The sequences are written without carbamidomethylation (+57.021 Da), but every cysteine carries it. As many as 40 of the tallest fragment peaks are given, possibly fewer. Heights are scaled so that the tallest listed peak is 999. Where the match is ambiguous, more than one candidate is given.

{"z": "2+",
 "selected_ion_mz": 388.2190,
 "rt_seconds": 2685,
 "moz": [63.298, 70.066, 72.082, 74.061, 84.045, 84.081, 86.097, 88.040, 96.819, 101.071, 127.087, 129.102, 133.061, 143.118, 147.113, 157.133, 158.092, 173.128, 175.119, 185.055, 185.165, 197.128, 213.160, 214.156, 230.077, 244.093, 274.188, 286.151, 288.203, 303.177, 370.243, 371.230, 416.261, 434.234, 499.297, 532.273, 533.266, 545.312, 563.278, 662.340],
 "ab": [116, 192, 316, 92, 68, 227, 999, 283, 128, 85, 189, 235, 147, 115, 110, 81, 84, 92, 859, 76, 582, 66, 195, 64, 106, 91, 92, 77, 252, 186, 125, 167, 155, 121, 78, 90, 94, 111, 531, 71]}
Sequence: LVESATR
Confidence: firm, 98%
Modifications: none | Calculated monoisotopic mass: 774.4236 Da | Measured neutral mass: 774.423 Da | Order not fixed by the main ion series: S4-T6
Annotation: 86.097 [Imm-L/I], 175.119 [y1+], 185.165 [a2+], 563.278 [y5+], 72.082 [Imm-V], 213.160 [b2+], 434.234 [y4+], 74.061 [Imm-T], 158.092 [y1-NH3+], 662.340 [y6+], 84.045 [Imm-E-H2O]

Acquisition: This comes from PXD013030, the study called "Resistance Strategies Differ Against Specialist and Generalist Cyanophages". Recorded for this sample: organism: Synechococcus; treatment: uninfected. Enzymatic digestion was performed using trypsin. Mass spectrometer: Q Exactive. Fragmentation method: HCD.